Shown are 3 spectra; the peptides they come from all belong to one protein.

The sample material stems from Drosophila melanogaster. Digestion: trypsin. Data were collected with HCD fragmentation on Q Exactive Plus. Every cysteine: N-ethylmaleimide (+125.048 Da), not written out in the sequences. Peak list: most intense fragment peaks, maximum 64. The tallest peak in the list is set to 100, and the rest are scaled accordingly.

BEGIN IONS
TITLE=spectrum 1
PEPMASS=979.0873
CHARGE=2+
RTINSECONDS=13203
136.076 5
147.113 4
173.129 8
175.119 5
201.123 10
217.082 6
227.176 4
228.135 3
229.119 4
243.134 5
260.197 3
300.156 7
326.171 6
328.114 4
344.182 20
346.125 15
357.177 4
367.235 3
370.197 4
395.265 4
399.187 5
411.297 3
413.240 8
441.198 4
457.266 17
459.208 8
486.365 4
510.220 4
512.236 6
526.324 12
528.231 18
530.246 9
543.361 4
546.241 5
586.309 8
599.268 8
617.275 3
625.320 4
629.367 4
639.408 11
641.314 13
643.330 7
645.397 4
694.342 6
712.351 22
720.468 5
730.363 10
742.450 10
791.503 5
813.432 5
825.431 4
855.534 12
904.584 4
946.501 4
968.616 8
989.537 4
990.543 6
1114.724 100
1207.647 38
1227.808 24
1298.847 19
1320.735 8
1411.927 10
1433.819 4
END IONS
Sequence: SISEELALPILASFLLIK
Chance of being right: 99%
Fragment annotation:
y10	1114.724
y11	1227.808
b7-H2O	712.351
y12	1298.847
b5-H2O	528.231
internal-SEE	346.125
b6-H2O	641.314
b7	730.363
b2	201.123
y13	1411.927
a2	173.129
internal-ISEE	459.208
internal-SE	217.082
b5	546.241
b4-H2O	399.187
internal-EL	243.134
y6	720.468
y7	791.503
internal-PILASF	629.367
b8-H2O	825.431
internal-SEE-H2O	328.114
y4	486.365
y1	147.113
internal-LALP	395.265
internal-IL	227.176
y8	904.584
y2	260.197
Further peaks fit a co-eluting peptide: DIALLLLPFFSADGIVVR/2 at m/z 980.07, with y1 175.119, b2 229.119, b3 300.156, b4 413.240, b5 526.324, y5 543.361, b6 639.408, y11 1207.647, y12 1320.735, y13 1433.819

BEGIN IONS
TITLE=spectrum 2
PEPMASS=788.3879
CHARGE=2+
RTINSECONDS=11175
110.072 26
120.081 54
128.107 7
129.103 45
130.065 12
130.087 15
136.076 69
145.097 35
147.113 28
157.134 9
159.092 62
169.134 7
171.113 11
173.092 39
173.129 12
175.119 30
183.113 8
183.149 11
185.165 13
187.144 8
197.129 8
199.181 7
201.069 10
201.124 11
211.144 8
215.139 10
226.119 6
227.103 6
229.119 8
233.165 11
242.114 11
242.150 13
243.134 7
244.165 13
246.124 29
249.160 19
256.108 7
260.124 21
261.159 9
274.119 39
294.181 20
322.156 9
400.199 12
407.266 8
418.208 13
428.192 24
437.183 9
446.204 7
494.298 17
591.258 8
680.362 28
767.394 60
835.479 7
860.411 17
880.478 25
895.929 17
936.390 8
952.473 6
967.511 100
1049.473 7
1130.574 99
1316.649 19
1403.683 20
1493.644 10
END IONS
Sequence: TASWYSLSGESLFK
Chance of being right: 99%
Fragment annotation:
y9	967.511
y10	1130.574
imm(Y)	136.076
imm(W)	159.092
y7	767.394
imm(F)	120.081
y1-H2O	129.103
b2	173.092
internal-SW	274.119
a2	145.097
internal-SW-CO	246.124
y6	680.362
y1	147.113
y8	880.478
b4-H2O	428.192
b3	260.124
y12	1403.683
y2	294.181
y11	1316.649
y4	494.298
y1-NH3	130.087
a4	418.208
internal-SL-CO	173.129
internal-SL	201.124
b3-H2O	242.114
internal-LF-CO	233.165
internal-LF	261.159
internal-SWY	437.183
b5-H2O	591.258
y3	407.266
internal-SL-H2O	183.113
internal-SW-H2O	256.108
b4	446.204

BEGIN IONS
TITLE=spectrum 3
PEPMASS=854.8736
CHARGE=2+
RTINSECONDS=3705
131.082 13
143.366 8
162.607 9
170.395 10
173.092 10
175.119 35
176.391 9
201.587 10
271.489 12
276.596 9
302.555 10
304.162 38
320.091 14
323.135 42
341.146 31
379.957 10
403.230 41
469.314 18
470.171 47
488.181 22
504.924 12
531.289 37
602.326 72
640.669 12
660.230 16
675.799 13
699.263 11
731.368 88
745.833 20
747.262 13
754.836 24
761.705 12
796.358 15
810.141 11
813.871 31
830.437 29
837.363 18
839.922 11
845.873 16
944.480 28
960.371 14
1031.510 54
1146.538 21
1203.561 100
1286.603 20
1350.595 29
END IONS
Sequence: EAGTM[Oxidation]GDSNVEAQVER
Chance of being right: 99%
Fragment annotation:
y11	1203.561
y6	731.368
y5	602.326
y9	1031.510
y3	403.230
y2	304.162
y4	531.289
y1	175.119
b4-H2O	341.146
y7	830.437
y12	1350.595
y8	944.480
y14²⁺	754.836
b5-H2O	488.181
y10	1146.538
y12-CH4SO	1286.603
y14-H2O²⁺	745.833
b7-H2O	660.230
precursor-H2O²⁺	845.873
internal-M[Oxidation]GD	320.091
b10-H2O	960.371
y12²⁺	675.799
b8-H2O	747.262
a2	173.092

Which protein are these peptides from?
Serine/threonine-protein kinase ATM (tefu, Q5EAK6).